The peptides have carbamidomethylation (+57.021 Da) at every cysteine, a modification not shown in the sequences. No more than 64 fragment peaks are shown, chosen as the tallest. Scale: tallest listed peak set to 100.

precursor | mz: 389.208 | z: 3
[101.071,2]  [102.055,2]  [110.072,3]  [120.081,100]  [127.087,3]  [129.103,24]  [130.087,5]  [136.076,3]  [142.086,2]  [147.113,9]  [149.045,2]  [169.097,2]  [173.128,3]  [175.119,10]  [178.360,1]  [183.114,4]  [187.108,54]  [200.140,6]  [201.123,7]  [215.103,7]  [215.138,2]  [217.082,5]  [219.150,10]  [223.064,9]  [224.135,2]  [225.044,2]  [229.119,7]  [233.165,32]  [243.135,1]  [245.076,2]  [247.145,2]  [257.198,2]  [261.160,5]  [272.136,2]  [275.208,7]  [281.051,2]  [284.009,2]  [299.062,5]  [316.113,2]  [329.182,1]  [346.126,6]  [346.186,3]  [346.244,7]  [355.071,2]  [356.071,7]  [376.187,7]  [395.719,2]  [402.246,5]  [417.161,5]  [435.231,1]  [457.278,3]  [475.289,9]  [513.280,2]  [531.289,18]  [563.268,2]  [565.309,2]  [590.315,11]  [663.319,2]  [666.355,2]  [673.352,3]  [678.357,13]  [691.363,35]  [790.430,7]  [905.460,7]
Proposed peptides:
  FLDVTDEAKK: 99%
PTMs: none | Formula: C52H84N12O18 | Monoisotopic mass: 1164.6027 Da | Share of listed intensity explained: 76% | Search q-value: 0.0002 | Source protein: MSHA pilin protein MshB (VC_0408, Q9KUV4) | Location: 43-52 | Taxon: Vibrio cholerae
Peak annotations: 120.081 is immonium F | 187.108 is int. DV-CO | 691.363 is y6 | 233.165 is a2 | 129.103 is y1-H2O | 590.315 is y5 | 475.289 is y4 | 147.113 is y1 | 275.208 is y2 | 346.244 is y3 | 229.119 is int. LD | 376.187 is b3 | 790.430 is y7 | 201.123 is int. VT | 215.103 is int. DV | 905.460 is y8 | 200.140 is int. AK | 346.126 is int. TDE | 261.160 is b2 | 417.161 is int. TDEA | 217.082 is int. TD | 130.087 is y1-NH3 | 183.114 is int. VT-H2O | 457.278 is y4-H2O | 346.186 is y6^2 | 173.128 is int. VT-CO | 673.352 is y6-H2O | 245.076 is int. DE | 102.055 is immonium E | 257.198 is y2-H2O | 316.113 is int. DEA | 395.719 is y7^2 | 329.182 is int. EAK

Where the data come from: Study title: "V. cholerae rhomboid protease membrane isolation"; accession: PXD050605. Sampled organism(s): Vibrio cholerae O1 biovar El Tor str. N16961. Sample details: strain: N16961; material: membrane fraction; fraction: gel band 10. Proteolysis was carried out with trypsin. The instrument used was Orbitrap Fusion Lumos.